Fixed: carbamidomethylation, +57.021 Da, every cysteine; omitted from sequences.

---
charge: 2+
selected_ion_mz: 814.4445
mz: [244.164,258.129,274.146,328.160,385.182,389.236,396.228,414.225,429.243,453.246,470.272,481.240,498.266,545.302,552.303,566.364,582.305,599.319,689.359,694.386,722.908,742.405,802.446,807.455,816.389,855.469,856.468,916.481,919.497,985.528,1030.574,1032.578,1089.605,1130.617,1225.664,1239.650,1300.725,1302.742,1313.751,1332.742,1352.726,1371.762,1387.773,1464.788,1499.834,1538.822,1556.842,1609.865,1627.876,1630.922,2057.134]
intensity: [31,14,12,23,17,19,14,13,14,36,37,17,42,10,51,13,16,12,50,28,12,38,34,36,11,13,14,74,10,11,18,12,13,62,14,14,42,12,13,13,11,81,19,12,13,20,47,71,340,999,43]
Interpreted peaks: 328.160 -> b(4); 385.182 -> b(5); 389.236 -> y(3); 470.272 -> a(6); 481.240 -> b(6)-17; 498.266 -> b(6); 552.303 -> y(4); 599.319 -> b(7); 689.359 -> y(5); 694.386 -> b(8)-18; 802.446 -> y(6); 916.481 -> y(7); 1130.617 -> y(9); 1239.650 -> b(12); 1300.725 -> y(11); 1352.726 -> b(13); 1371.762 -> y(12); 1499.834 -> y(13); 1538.822 -> y(14)-18; 1556.842 -> y(14); 1627.876 -> prec
ID: AGQAGLTINLHYLEK (firm, 99%)
Calculated monoisotopic mass: 1626.8730 Da
Error: +0.9 ppm
Intensity explained: 40%
Bonds covered: 13 of 14
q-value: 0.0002
Order not shown by the fragments: E14-K15

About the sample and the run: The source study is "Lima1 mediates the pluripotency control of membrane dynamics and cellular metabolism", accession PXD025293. The material is from Mus musculus. Conditions of this sample: treatment: proximity-dependent biotinylation of Lima1 interactors; extract: anti-biotin antibody enrichment of biotinylated peptides. The peptides result from digestion with trypsin. The mass spectrometer was timsTOF Pro. These are deconvoluted peaks, so an ion of higher charge, the precursor included, can appear at its 1+ m/z.